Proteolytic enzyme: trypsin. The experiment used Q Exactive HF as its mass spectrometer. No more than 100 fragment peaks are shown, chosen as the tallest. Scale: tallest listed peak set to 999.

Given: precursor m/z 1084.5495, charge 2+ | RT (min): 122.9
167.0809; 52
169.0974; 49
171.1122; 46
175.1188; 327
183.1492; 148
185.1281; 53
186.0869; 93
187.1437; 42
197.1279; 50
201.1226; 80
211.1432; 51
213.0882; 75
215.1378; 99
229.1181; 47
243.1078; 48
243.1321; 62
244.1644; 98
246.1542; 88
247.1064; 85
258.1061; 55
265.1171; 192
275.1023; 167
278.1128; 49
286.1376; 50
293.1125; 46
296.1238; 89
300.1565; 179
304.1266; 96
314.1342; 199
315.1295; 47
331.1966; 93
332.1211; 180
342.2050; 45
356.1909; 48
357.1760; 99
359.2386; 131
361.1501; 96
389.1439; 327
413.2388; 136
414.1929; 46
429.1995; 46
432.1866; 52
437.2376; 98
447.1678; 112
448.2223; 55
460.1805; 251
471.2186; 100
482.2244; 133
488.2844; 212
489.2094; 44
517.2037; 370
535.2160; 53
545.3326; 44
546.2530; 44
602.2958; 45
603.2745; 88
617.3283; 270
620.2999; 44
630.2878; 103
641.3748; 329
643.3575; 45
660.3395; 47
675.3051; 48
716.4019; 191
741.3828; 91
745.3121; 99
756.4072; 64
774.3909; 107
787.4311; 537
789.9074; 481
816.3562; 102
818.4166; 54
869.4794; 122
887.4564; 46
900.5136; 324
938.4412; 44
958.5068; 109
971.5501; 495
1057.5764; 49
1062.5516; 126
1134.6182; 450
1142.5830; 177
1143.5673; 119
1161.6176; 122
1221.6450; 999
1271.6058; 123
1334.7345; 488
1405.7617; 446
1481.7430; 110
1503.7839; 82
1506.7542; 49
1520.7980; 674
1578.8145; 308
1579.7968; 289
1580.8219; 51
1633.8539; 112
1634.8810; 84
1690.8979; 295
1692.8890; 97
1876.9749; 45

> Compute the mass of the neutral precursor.
Computed: 2167.084 Da. Method: (m/z − 1.00728) × 2.

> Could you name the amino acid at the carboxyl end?
Arginine (R).

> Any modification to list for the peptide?
No, none to report.

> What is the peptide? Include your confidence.
- EYGGAGLDALSYAIAVEELAR (99%)

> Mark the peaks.
171.1122,int. GL
175.1188,y1
185.1281,int. AL
186.0869,int. GGA
201.1226,int. LS
215.1378,int. EL-CO
229.1181,int. LD
243.1078,int. GGAG
243.1321,int. EL
246.1542,y2
265.1171,a2
275.1023,b2-H2O
278.1128,int. YGG
286.1376,int. GLD
293.1125,b2
300.1565,int. LDA
332.1211,b3-H2O
357.1760,int. AGLD
359.2386,y3
389.1439,b4-H2O
413.2388,int. LDAL
429.1995,int. AVEE
460.1805,b5-H2O
488.2844,y4
517.2037,b6-H2O
535.2160,b6
617.3283,y5
630.2878,b7-H2O
716.4019,y6
745.3121,b8-H2O
787.4311,y7
816.3562,b9-H2O
900.5136,y8
971.5501,y9
1134.6182,y10
1221.6450,y11
1334.7345,y12
1405.7617,y13
1503.7839,y14-NH3
1520.7980,y14
1633.8539,y15
1690.8979,y16

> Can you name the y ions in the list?
y1, y2, y3, y4, y5, y6, y7, y8, y9, y10, y11, y12, y13, y14, y15 and y16.

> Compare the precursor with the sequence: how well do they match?
The calculated value is m/z 1084.5471, and the resulting error is +2.2 ppm.